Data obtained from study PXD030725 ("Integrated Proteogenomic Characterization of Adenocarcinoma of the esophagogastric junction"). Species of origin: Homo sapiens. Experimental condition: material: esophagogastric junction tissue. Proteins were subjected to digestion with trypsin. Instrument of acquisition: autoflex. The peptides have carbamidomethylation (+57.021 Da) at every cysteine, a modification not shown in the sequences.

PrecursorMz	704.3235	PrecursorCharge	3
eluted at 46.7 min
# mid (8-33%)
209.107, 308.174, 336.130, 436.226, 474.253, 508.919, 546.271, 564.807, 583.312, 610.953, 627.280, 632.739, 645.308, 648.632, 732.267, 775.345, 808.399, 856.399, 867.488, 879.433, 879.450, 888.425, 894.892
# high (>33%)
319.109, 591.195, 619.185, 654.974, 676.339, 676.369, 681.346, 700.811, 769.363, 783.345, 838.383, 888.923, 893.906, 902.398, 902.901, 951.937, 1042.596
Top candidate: AHVQEFGSVDDDHKPIWM
Confidence in the match: 90%
Modified residues: none
Formula: C94H135N25O29S
Calculated mass: 2109.9578 Da
Mass error: -4.3 ppm
Matched intensity: 36%
Cleavages seen: 7 of 17
Order not fixed by the main ion series: A1-H2, E5-G7, V9-K14, P15-I16, W17-M18
Assigned peaks:
* 209.11 = b2
* 308.17 = b3
* 436.23 = b4
* 546.27 = y4
* 769.36 = b7
* 783.35 = b14++
* 838.38 = y14++
* 856.40 = b8
* 888.43 = b16++
* 893.91 = y15-NH3++
* 902.40 = y15++
* 902.90 = y15++ isotope
* 951.94 = y16++